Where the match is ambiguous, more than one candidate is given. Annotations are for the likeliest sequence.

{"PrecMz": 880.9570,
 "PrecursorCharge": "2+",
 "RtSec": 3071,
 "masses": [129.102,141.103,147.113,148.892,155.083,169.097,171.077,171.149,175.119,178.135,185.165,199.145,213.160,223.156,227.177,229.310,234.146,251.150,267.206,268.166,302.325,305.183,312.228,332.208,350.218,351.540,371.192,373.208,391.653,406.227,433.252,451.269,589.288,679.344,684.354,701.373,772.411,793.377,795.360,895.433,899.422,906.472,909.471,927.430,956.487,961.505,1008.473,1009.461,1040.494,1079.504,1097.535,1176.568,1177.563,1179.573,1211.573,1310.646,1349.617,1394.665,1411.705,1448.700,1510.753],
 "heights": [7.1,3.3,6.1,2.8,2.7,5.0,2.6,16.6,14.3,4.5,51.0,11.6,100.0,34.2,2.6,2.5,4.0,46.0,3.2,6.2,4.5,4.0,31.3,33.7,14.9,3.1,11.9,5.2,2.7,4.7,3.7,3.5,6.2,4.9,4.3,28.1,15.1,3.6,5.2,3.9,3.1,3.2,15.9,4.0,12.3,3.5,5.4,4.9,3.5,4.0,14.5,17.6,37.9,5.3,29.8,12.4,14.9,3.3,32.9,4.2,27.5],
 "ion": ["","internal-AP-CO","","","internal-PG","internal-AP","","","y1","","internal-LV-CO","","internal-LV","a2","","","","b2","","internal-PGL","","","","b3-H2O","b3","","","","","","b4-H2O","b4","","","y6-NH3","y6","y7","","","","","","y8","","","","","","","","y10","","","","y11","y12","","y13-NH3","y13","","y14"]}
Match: HLVTVNGMHAPGLC[Carbamidomethyl]VR - confident
PTMs: carbamidomethylation on C14 | Elemental formula: C75H125N25O20S2 | Theoretical neutral mass: 1759.8974 Da | Mass error: +1.2 ppm | Matched intensity: 64% | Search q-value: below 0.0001 | Protein match: Prostatic spermine-binding protein (Sbp, P15501) | Location: 128-143

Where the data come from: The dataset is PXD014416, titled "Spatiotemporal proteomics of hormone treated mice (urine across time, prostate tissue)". The sample material stems from Mus musculus. Experimental condition: material: prostate; treatment: untreated; time: 8 weeks. Proteolytic enzyme: trypsin. The mass spectrometer used was Q Exactive, with HCD as the fragmentation method.